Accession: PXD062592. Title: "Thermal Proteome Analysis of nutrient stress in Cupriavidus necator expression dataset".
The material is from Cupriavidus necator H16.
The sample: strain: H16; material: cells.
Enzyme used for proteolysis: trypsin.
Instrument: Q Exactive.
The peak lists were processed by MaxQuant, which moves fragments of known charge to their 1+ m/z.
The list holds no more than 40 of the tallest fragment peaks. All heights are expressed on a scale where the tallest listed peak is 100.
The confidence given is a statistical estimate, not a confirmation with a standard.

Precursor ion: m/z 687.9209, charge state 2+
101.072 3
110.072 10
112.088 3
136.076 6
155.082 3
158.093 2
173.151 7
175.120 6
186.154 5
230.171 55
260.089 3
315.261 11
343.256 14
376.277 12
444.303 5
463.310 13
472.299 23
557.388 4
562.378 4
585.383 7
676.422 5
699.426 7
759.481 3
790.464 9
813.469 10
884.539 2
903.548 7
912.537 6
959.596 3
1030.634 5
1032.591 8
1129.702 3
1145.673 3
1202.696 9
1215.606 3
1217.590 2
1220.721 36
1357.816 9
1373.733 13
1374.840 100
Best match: (+229.16)-IEINNVSK(+229.16)
Match probability: 99%
Calculated mass: 1373.8284 Da
Precursor mass error: -0.8 ppm
Bond coverage: 7 of 7
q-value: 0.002
Species: Cupriavidus necator
Observed mass: 1373.827 Da
Order not shown by the fragments: none
Fragment assignments:
  376.277 y1
  463.310 y2
  562.378 y3
  676.422 y4
  790.464 y5
  903.548 y6
  1032.591 y7
  343.256 b1
  472.299 b2
  585.383 b3
  699.426 b4
  813.469 b5
  912.537 b6
  315.261 a1
  444.303 a2
  557.388 a3
  884.539 a6
  1374.840 precursor
  230.171 whole tag